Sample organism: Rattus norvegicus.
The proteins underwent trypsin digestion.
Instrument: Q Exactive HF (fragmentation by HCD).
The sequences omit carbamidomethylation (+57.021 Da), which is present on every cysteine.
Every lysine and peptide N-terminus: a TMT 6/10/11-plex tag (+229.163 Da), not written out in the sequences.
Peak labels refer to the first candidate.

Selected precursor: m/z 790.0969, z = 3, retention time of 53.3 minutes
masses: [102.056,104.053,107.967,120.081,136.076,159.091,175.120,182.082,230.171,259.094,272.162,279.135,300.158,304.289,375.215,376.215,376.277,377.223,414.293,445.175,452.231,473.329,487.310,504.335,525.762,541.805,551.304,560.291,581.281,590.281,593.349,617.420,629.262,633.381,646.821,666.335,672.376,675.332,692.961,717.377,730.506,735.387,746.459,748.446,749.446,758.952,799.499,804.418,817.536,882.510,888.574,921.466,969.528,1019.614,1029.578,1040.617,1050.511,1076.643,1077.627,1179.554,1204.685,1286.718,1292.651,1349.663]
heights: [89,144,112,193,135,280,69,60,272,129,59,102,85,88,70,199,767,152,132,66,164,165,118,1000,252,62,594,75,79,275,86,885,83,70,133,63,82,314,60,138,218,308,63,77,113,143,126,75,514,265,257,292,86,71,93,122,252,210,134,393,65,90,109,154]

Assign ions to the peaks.
y1 +K = 376.277, y2 +Q = 504.335, y3 +I = 617.420, y4 +L = 730.506, y5 +S = 817.536, y6 +A = 888.574, y7 +M = 1019.614, y8 +G = 1076.643, b3 +SSF = 551.304, b5 +PS = 735.387, b6 +W = 921.466, b7 +E = 1050.511, b8 +E = 1179.554, b9 +L = 1292.651, b10 +G = 1349.663, y2-NH3 = 487.310, b5-H2O = 717.377, int. EE = 259.094, int. ASL = 272.162, int. ELG = 300.158, int. WEE = 445.175, int. PSWEE = 629.262, imm(E) = 102.056, imm(M) = 104.053, imm(F) = 120.081, imm(W) = 159.091, tag ion = 230.171

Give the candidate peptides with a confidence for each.
SSFPSWEELGMASLIQK, 0.99